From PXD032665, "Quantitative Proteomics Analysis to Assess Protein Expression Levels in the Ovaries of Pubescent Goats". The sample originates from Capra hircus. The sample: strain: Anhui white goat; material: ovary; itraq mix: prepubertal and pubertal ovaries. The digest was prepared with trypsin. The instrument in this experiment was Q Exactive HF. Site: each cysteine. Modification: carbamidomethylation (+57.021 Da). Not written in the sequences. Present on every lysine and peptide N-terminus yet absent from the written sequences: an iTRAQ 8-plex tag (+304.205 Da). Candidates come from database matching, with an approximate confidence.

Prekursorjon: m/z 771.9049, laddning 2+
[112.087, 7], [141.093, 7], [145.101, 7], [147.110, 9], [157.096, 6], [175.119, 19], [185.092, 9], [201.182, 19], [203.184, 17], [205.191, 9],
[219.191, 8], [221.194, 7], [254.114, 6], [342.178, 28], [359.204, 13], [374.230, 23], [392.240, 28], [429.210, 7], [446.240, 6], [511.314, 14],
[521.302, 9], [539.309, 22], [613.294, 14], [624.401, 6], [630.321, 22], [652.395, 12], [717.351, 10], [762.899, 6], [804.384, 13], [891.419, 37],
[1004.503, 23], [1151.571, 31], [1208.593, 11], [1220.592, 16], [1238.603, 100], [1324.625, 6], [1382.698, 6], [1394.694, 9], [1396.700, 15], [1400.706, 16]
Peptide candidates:
1. SFISSSPSSPSR (prob. 0.99)
PTMs: only the fixed ones; Mass error: -2.6 ppm; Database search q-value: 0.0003; Measured neutral mass: 1541.795 Da
Peaks accounted for:
ion	m/z
imm R-NH3	112.087
SP-CO internal	157.096
y1	175.119
SP internal	185.092
y3-NH3	342.178
y3	359.204
b1	392.240
y4-NH3	429.210
y4	446.240
a2	511.314
b2-H2O	521.302
b2	539.309
y6-NH3	613.294
a3	624.401
y6	630.321
b3	652.395
y7	717.351
parent-H2O++	762.899
y8	804.384
y9	891.419
y10	1004.503
y11	1151.571